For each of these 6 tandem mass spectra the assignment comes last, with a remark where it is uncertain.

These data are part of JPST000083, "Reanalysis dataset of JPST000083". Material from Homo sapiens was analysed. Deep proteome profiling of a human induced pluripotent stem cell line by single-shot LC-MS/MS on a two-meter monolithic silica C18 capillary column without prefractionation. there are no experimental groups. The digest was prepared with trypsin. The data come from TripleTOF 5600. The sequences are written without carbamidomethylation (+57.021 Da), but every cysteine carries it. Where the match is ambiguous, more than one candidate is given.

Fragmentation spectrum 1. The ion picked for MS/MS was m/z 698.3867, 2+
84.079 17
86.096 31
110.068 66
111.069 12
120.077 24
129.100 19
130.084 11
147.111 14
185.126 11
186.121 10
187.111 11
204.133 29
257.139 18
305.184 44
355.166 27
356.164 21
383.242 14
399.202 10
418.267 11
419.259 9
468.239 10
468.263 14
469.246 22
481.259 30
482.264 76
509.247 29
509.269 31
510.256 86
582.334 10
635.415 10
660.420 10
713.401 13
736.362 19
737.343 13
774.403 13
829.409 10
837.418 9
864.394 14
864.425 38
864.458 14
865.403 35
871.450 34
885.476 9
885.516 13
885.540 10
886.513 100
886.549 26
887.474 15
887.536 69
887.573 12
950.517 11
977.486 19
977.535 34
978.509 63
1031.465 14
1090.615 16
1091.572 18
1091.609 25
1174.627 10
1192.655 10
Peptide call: GGM(ox)QIFVKTLTGK [good, 90%]
Precursor error: -0.2 ppm
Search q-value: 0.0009
Explained peaks: 86.096 [imm. L/I], 130.084 [y1-NH3], 147.111 [y1], 187.111 [y2-NH3], 204.133 [y2], 305.184 [y3], 418.267 [y4], 950.517 [a9], 978.509 [b9], 1091.609 [b10], 1174.627 [b11-H2O], 1192.655 [b11]

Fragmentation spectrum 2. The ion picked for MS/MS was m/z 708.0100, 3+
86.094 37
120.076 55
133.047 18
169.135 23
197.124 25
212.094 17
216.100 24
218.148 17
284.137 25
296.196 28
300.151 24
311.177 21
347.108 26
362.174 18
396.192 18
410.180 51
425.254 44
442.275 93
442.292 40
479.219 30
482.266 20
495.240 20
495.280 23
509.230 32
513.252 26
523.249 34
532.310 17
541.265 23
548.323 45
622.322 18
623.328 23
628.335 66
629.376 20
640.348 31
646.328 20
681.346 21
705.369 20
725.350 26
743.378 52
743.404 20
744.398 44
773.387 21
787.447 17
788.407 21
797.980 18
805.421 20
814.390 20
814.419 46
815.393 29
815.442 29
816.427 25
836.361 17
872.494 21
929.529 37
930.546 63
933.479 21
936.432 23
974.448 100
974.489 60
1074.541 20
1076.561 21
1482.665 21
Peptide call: ETNPVVFFDVCADGEPLGR [good, 90%]
Precursor error: +11.5 ppm
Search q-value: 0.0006
Explained peaks: 86.094 [imm. L/I], 296.196 [int PVV], 362.174 [int FDV], 425.254 [y4-NH3], 442.275 [y4], 479.219 [y9-NH3++], 523.249 [b5-H2O], 541.265 [b5], 622.322 [b6-H2O], 628.335 [y6], 705.369 [int PVVFFD], 725.350 [y7-H2O], 743.378 [y7], 814.419 [y8], 974.448 [y9], 1482.665 [y13]

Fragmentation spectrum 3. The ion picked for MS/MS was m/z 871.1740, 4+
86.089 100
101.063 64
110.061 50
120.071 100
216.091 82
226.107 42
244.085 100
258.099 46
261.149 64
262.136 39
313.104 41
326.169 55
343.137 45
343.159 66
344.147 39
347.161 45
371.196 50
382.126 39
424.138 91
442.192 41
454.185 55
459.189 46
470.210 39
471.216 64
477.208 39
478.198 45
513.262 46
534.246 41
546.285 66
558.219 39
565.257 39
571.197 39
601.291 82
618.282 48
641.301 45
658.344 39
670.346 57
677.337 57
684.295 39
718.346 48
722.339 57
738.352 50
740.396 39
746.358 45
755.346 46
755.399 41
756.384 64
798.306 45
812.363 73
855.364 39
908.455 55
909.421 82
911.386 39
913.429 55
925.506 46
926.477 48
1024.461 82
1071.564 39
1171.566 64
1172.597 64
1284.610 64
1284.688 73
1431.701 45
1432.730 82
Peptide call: INDQFAGYSQQDSQELLLFLMDGLHEDLNK [tentative, 60%]
Explained peaks: 343.159 [b3], 454.185 [b4-NH3], 471.216 [b4], 601.291 [y5-NH3], 618.282 [b5], 718.346 [a7], 738.352 [y6-NH3], 746.358 [b7], 908.455 [y8-NH3], 909.421 [b8], 1284.610 [y11], 1431.701 [y12]

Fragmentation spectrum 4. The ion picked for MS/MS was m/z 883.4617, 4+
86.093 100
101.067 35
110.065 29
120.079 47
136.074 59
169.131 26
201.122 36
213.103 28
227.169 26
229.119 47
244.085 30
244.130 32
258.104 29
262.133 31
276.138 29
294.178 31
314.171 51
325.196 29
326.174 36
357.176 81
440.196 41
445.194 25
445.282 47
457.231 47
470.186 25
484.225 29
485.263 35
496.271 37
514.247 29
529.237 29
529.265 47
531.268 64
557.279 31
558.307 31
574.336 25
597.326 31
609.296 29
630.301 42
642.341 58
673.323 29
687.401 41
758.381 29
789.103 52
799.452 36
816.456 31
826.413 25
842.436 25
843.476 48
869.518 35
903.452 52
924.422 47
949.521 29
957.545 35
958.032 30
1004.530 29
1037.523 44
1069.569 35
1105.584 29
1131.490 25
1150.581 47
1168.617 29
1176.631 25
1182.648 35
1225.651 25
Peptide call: LDQVEQELNELRETEGGTVLTATTSELEAINK [good, 90%]
Precursor error: +15.3 ppm
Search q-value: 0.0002
Explained peaks: 201.122 [a2], 229.119 [b2], 244.130 [y2-NH3], 357.176 [b3], 445.282 [y4], 687.401 [y6], 816.456 [y7], 1004.530 [y9], 1105.584 [y10], 1176.631 [y11]

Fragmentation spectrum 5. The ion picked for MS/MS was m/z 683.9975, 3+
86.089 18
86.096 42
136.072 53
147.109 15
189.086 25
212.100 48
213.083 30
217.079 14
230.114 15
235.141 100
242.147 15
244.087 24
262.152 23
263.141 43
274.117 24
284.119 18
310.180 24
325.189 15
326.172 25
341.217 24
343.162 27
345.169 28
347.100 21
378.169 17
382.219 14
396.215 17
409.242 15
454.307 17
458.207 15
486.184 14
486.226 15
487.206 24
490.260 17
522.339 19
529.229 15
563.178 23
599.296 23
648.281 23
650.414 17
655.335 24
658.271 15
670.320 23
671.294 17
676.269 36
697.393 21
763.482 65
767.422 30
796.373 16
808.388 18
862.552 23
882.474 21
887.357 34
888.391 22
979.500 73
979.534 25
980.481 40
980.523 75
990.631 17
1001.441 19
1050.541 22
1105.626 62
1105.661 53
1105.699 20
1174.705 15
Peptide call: SEEGCIPNIAPDICIAYK [good, 90%]
Precursor error: +7.8 ppm
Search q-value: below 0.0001
Explained peaks: 86.096 [imm. L/I], 189.086 [a2], 217.079 [b2], 310.180 [y2], 490.260 [y8++], 563.178 [b5], 676.269 [b6], 767.422 [y6], 887.357 [b8], 979.500 [y8], 1050.541 [y9]

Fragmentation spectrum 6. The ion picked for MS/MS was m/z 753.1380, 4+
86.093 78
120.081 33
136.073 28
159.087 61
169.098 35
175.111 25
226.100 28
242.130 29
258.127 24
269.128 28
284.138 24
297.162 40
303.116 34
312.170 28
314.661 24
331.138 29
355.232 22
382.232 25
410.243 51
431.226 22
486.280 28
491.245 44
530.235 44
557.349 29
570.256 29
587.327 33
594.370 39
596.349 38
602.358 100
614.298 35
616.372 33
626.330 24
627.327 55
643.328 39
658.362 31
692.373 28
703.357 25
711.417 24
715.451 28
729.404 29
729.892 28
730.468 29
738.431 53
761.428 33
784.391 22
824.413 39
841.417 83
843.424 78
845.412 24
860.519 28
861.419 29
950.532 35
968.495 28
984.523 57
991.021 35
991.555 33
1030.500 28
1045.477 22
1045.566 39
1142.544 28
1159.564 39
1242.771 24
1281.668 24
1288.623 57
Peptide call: AGVCAALEAWPALQIAVENGFGGVHSQEK [good, 90%]
Precursor error: +13.8 ppm
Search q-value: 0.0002
Explained peaks: 120.081 [imm. F], 314.661 [y5++], 491.245 [y4], 530.235 [b6], 643.328 [b7], 784.391 [y7], 841.417 [y8], 991.021 [y19++], 1142.544 [y11-NH3], 1159.564 [y11]